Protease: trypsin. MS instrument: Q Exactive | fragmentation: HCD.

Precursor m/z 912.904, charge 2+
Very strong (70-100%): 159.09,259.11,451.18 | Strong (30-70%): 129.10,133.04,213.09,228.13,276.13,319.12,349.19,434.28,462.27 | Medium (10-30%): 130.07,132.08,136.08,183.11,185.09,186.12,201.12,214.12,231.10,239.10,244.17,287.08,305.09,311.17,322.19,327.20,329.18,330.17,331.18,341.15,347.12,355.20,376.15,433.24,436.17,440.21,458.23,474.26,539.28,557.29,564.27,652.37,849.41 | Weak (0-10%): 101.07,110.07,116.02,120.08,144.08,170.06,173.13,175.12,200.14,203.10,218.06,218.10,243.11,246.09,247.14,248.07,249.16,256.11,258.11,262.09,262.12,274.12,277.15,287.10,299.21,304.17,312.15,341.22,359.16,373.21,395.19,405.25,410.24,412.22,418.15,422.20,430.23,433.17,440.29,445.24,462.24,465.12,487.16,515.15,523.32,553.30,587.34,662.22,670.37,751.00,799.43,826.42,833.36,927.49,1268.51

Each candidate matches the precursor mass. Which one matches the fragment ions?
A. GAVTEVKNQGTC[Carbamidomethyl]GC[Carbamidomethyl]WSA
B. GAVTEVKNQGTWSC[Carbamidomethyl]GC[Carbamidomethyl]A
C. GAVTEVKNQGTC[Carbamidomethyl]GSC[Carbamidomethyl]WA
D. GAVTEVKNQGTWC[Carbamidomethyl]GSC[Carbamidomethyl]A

(C)

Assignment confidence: 99%
Identified fragments:
immonium W 159.09
y2 276.13
immonium C(cam) 133.04
b3 228.13
b5-18 440.21
b5 458.23
b6-18 539.28
b4 329.18
y3 436.17
b6 557.29
b4-18 311.17
int(C[Carbamidomethyl]GS) 305.09
int(C[Carbamidomethyl]GS-18) 287.08
int(VTE) 330.17
b9 927.49
int(VTE-18) 312.15
y3-18 418.15
y11 1268.51
a2 101.07
int(C[Carbamidomethyl]GSC[Carbamidomethyl]) 465.12
b8 799.43
a5 430.23
a3 200.14